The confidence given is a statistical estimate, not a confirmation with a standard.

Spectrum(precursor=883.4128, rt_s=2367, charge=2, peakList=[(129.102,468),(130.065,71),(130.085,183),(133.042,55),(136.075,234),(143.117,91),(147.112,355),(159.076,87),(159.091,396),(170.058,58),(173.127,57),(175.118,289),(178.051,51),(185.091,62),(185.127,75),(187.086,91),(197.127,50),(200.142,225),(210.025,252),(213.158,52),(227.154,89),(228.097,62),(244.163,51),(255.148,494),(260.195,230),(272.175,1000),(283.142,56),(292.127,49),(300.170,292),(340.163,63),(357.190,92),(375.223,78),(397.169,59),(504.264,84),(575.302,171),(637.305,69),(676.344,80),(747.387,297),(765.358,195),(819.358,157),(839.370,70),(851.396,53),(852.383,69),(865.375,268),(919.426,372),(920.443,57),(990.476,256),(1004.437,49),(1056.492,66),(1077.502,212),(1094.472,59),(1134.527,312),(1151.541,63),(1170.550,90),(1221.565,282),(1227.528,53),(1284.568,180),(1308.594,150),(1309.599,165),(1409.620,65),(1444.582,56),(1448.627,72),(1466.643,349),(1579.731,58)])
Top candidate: WLGTSSGSAGDATAEDIK (confidence 99%)
PTMs: none | Calculated mass: 1764.8166 Da | Precursor mass error: -3.2 ppm | Backbone bonds with an ion: 16 of 17 | Observed mass: 1764.811 Da
Marked peaks:
147.112: y1 +K
260.195: y2 +I
375.223: y3 +D
504.264: y4 +E
575.302: y5 +A
676.344: y6 +T
747.387: y7 +A
919.426: y9 +GD
990.476: y10 +A
1077.502: y11 +S
1134.527: y12 +G
1221.565: y13 +S
1308.594: y14 +S
1409.620: y15 +T
1466.643: y16 +G
1579.731: y17 +L
300.170: b2 +WL
357.190: b3 +G
129.102: y1-H2O
130.085: y1-NH3
1448.627: y16-H2O
272.175: a2
159.076: internal-GT
159.091: W immonium
1309.599: y14 13C

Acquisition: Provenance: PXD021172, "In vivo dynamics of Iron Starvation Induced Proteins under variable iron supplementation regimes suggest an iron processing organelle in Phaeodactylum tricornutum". Sample origin: Phaeodactylum tricornutum. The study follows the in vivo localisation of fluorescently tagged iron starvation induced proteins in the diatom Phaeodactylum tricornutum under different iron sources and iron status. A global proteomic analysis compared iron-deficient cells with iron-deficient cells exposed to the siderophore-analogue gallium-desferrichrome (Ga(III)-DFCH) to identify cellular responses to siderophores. Sample details: material: cells. Digestion protease: trypsin. Spectra were acquired on Q Exactive Plus.